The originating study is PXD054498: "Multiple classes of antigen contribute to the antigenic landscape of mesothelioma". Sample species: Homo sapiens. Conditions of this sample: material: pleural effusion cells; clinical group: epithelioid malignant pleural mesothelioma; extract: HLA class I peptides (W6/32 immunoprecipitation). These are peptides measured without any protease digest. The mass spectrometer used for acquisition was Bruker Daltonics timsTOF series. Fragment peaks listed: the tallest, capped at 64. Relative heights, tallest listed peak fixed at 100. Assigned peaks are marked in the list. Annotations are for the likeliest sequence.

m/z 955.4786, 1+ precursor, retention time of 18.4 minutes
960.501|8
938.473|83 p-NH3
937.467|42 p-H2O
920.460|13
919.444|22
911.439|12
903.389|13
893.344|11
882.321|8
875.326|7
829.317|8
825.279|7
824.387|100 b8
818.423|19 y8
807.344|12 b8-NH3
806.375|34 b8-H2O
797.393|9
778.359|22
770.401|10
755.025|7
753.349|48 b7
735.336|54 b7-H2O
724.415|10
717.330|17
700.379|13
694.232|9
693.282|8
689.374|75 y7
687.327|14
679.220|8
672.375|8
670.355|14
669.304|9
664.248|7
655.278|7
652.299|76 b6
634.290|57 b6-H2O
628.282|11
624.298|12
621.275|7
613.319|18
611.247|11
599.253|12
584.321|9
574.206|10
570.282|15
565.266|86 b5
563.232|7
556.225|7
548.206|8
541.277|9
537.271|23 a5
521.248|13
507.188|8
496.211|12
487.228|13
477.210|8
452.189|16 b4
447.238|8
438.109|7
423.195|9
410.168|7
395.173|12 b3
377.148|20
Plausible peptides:
1. HEQGLSTAL (confidence 99%)
Modified residues: none; Elemental formula: C40H66N12O15; Calculated monoisotopic mass: 954.4771 Da; Explained intensity: 58%; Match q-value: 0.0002; Protein match: Splicing factor 45 (RBM17, Q96I25); Location: 257-265; Precursor neutral mass: 954.471 Da